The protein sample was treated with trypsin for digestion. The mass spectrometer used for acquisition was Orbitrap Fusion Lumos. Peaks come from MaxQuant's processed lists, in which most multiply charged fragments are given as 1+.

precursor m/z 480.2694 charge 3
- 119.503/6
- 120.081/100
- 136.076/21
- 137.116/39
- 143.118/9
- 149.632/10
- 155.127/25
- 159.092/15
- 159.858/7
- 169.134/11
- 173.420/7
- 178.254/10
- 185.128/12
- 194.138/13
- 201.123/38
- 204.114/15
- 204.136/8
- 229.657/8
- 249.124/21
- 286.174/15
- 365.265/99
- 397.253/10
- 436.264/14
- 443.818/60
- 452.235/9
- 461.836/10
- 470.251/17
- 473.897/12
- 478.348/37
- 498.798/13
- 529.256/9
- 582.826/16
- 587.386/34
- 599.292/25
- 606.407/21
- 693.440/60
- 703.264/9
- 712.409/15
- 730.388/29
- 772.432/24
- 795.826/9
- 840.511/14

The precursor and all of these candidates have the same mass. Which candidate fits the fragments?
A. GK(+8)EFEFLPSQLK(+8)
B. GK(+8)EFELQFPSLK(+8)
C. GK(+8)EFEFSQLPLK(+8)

Option C: GK(+8)EFEFSQLPLK(+8).

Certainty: confident, 99%
Assigned peaks: immonium F at 120.081, y1-H2O at 137.116, y1 at 155.127, b2 at 194.138, y3 at 365.265, b4-H2O at 452.235, b4 at 470.251, y4 at 478.348, b9-NH3^2 at 529.256, b5 at 599.292, y5 at 606.407, y6 at 693.440, y7 at 840.511